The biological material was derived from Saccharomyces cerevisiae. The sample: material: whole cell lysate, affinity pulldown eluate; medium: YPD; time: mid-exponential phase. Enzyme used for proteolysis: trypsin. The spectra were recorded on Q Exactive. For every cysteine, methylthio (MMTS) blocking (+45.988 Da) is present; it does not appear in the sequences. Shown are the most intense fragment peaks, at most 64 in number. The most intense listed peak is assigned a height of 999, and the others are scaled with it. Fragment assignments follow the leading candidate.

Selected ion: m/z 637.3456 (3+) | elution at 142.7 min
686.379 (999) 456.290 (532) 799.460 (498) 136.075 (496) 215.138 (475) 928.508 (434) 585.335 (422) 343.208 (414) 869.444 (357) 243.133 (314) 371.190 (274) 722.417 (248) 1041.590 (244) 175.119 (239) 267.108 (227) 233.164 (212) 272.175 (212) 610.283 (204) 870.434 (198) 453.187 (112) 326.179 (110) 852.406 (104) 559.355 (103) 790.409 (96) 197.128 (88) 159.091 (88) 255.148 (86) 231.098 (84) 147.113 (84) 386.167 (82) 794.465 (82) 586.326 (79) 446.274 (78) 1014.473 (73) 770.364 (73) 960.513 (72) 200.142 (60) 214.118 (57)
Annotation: y1 = 175.119; int. NV = 214.118; a2 = 215.138; int. TE = 231.098; b2 = 243.133; y3-17 = 326.179; y3 = 343.208; b3 = 371.190; int. GDNV = 386.167; y4 = 456.290; y5 = 585.335; y6 = 686.379; b7 = 770.364; y7 = 799.460; b8-17 = 852.406; b8 = 869.444; y8 = 928.508; y9 = 1041.590
Peptide call: IEQIGDNVLEITELPAR
Assignment confidence: confident, 99%
Competing matches: n/a
Formula: C83H140N22O29
Share of listed intensity explained: 66%
Bonds covered: 11 of 16
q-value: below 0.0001
Source protein: DNA topoisomerase 2 (TOP2, P06786)
Residues: 890-906
Residues the ladder does not order: I1-E2, I4-N7, P15-A16